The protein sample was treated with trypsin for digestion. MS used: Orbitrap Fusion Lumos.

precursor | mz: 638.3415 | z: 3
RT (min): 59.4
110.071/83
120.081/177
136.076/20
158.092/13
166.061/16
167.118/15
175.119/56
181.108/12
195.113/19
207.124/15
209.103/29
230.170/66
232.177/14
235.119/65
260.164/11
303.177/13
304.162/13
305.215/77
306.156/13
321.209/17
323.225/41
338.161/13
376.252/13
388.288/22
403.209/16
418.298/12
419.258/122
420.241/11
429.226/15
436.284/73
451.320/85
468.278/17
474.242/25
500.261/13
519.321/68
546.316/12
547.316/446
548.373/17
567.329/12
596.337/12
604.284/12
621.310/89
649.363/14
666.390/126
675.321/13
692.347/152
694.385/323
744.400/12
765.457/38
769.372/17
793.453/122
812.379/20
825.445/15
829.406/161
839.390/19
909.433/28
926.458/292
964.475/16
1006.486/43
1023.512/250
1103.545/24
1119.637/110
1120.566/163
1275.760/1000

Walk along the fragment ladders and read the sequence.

Precursor neutral mass is 1912.003 Da (m/z 638.3415, charge state 3+).

The y ladder begins at 19.018 (water plus a proton) and is read from the C-terminus:
y1 175.119: +156.101 = R
y2 303.177: +128.058 = Q
y4 474.242: +171.065 = possibly G + N (order not shown)
y5 621.310: +147.068 = F
y6 692.347: +71.037 = A
y7 829.406: +137.059 = H
y8 926.458: +97.052 = P
y9 1023.512: +97.054 = P
y10 1120.566: +97.054 = P
Step from the last y ion to MH+: 792.44 = unidentified residues

b fragments, read from the N-terminus, starting with one proton (1.007):
b1 419.258: +418.251 = N with the terminal +304.21
b2 547.316: +128.058 = Q
b3 694.385: +147.069 = F
b4 793.453: +99.068 = V

From these steps alone: (tmtpro)-NQFVPPPHAF{171.065}QR.

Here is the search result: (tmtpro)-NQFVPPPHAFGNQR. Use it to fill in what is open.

171.065 = GN (calculated 171.064)
Its calculated mass is 1912.003 Da, and the precursor gives 1912.003.

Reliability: almost certain, 99%
Peak annotations: 547.316 is b2, 694.385 is b3, 926.458 is y8, 1023.512 is y9, 120.081 is Imm-F, 1120.566 is y10, 829.406 is y7, 692.347 is y6, 666.390 is a3, 793.453 is b4, 419.258 is b1, 621.310 is y5, 110.071 is Imm-H, 305.215 is intact tag, 519.321 is a2, 235.119 is internal PH, 175.119 is y1, 1006.486 is y9-NH3, 765.457 is a4, 209.103 is internal HA, 909.433 is y8-NH3, 474.242 is y4, 1103.545 is y10-NH3, 812.379 is y7-NH3, 195.113 is internal PP, 403.209 is internal PPHA, 429.226 is internal PPPH, 167.118 is internal PP-CO, 207.124 is internal PH-CO, 675.321 is y6-NH3, 303.177 is y2, 306.156 is internal PHA, 338.161 is y6-NH3^2, 500.261 is internal PPPHA, 158.092 is y1-NH3, 181.108 is internal HA-CO, 604.284 is y5-NH3